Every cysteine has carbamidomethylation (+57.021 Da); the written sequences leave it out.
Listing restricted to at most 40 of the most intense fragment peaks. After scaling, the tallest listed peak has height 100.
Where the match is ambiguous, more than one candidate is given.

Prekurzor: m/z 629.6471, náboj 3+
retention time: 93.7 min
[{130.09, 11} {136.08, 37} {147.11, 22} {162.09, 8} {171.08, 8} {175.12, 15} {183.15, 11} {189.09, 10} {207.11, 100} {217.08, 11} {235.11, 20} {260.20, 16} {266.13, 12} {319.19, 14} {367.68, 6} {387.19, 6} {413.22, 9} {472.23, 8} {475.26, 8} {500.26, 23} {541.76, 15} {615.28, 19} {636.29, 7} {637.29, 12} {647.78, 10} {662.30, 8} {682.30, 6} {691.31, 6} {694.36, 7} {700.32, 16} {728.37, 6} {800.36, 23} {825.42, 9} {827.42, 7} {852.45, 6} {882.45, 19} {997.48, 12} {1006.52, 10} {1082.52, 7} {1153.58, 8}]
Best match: SFAGHPHFGPGSDSFVIK, probability 99%
Mods: none; Elemental formula: C88H123N23O24; Matched intensity: 44%; Bond coverage: 10 of 17; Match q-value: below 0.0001; Taxon: Caenorhabditis elegans; Neutral mass: 1885.919 Da
What each peak is: a2 = 207.11 | y1 = 147.11 | b2 = 235.11 | y2 = 260.20 | int(AGH) = 266.13 | y1-NH3 = 130.09 | y10 = 1006.52 | b13^2 = 647.78 | y11 = 1153.58 | y9^2 = 475.26 | y13^2 = 694.36 | b7^2 = 367.68 | b14^2 = 691.31 | b14-H2O^2 = 682.30 | y8 = 852.45

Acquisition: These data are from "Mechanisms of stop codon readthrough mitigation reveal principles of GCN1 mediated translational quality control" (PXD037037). Organisms in this study: Caenorhabditis elegans and Homo sapiens. The digestion used trypsin. Acquired on Q Exactive HF with HCD.